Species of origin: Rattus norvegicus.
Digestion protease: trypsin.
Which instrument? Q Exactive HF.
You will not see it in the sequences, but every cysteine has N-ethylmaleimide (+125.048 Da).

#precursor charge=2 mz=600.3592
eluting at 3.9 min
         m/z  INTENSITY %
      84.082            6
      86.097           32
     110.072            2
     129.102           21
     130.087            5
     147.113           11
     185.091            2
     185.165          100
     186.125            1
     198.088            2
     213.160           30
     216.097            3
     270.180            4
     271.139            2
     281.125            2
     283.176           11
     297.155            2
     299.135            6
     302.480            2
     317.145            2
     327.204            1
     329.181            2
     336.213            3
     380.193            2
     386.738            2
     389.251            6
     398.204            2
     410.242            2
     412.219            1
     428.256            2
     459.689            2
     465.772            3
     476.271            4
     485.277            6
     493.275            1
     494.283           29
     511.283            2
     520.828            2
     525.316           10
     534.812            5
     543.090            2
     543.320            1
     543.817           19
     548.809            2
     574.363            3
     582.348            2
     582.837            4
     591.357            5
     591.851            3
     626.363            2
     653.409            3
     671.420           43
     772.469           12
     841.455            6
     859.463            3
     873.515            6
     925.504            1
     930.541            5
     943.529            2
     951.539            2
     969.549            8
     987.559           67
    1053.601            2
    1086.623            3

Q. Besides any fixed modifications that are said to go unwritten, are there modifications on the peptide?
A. None.

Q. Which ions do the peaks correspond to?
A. {"84.082": "imm. K-NH3", "86.097": "imm. L/I", "129.102": "y1-H2O", "130.087": "y1-NH3", "147.113": "y1", "185.165": "a2", "186.125": "GK internal", "198.088": "GGT-H2O internal", "213.160": "b2", "216.097": "GGT internal", "270.180": "b3", "283.176": "PGK internal", "317.145": "GGTT internal", "327.204": "b4", "336.213": "y7^2+", "386.738": "y8^2+", "389.251": "y4", "410.242": "b5-H2O", "465.772": "y10^2+", "485.277": "y11-H2O^2+", "494.283": "y11^2+", "511.283": "b6-H2O", "525.316": "PGKGGK internal", "534.812": "y12-H2O^2+", "543.817": "y12^2+", "574.363": "y6", "591.357": "precursor-H2O^2+", "591.851": "precursor-NH3^2+", "671.420": "y7", "772.469": "y8", "873.515": "y9", "925.504": "b11", "930.541": "y10", "969.549": "y11-H2O", "987.559": "y11", "1053.601": "b12", "1086.623": "y12"}

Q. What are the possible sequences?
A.
* LVGGTTPGKGGKK (0.99)

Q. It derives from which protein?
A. Succinate--CoA ligase [ADP/GDP-forming] subunit alpha, mitochondrial (Suclg1, P13086), residues 82 to 94.

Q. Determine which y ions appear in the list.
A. y1, y4, y6, y7, y8, y9, y10, y11 and y12.

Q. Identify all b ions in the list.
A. b2, b3, b4, b11 and b12.